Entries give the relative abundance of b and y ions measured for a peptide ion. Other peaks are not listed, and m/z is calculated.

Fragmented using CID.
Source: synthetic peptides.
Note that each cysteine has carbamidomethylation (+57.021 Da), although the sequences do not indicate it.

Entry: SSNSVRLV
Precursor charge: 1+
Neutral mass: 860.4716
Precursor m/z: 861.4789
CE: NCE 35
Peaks
289.114; 0.02 <b(3)>
376.146; 0.05 <b(4)>
387.271; 0.05 <y(3)>
475.215; 0.08 <b(5)>
486.340; 0.08 <y(4)>
573.372; 0.12 <y(5)>
631.316; 1.00 <b(6)>
687.415; 0.09 <y(6)>
744.400; 0.76 <b(7)>
774.447; 0.02 <y(7)>
END

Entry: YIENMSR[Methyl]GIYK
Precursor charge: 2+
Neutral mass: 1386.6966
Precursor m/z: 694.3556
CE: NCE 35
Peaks
277.155; 0.09 <b(2)>
310.176; 0.27 <y(2)>
406.197; 0.06 <b(3)>
423.260; 0.02 <y(3)>
434.739; 0.03 <y(7)^2>
480.282; 0.11 <y(4)>
483.229; 0.06 <b(8)^2>
491.761; 0.20 <y(8)^2>
520.240; 0.04 <b(4)>
539.771; 0.04 <b(9)^2>
556.282; 0.50 <y(9)^2>
612.824; 0.21 <y(10)^2>
621.303; 0.03 <b(10)^2>
650.398; 0.14 <y(5)>
651.281; 0.08 <b(5)>
737.430; 0.22 <y(6)>
738.313; 0.05 <b(6)>
868.471; 0.17 <y(7)>
908.429; 0.13 <b(7)>
965.451; 0.24 <b(8)>
982.514; 0.26 <y(8)>
1078.535; 1.00 <b(9)>
1111.556; 0.46 <y(9)>
1224.641; 0.03 <y(10)>
1241.598; 0.48 <b(10)>
END

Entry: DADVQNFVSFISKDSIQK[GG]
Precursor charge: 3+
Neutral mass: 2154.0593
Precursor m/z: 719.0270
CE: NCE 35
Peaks
261.156; 0.11 <y(1)>
295.169; 0.02 <y(4)^2>
302.098; 0.40 <b(3)>
389.214; 0.08 <y(2)>
401.167; 0.19 <b(4)>
416.730; 0.07 <y(6)^2>
460.246; 0.04 <y(7)^2>
502.298; 0.05 <y(3)>
516.788; 0.05 <y(8)^2>
529.225; 0.06 <b(5)>
589.330; 0.08 <y(4)>
590.322; 0.07 <y(9)^2>
633.838; 0.22 <y(10)^2>
643.268; 0.11 <b(6)>
683.372; 0.30 <y(11)^2>
704.357; 0.20 <y(5)>
726.362; 0.04 <b(13)^2>
756.906; 0.19 <y(12)^2>
783.875; 0.05 <b(14)^2>
790.337; 0.06 <b(7)>
813.928; 0.93 <y(13)^2>
827.391; 0.08 <b(15)^2>
832.452; 0.04 <y(6)>
877.957; 1.00 <y(14)^2>
883.933; 0.09 <b(16)^2>
889.405; 0.08 <b(8)>
919.484; 0.14 <y(7)>
927.491; 0.40 <y(15)^2>
947.963; 0.17 <b(17)^2>
976.437; 0.14 <b(9)>
985.005; 0.79 <y(16)^2>
1020.523; 0.02 <y(17)^2>
1032.568; 0.04 <y(8)>
1123.505; 0.01 <b(10)>
1179.637; 0.02 <y(9)>
1236.589; 0.02 <b(11)>
1266.669; 0.01 <y(10)>
END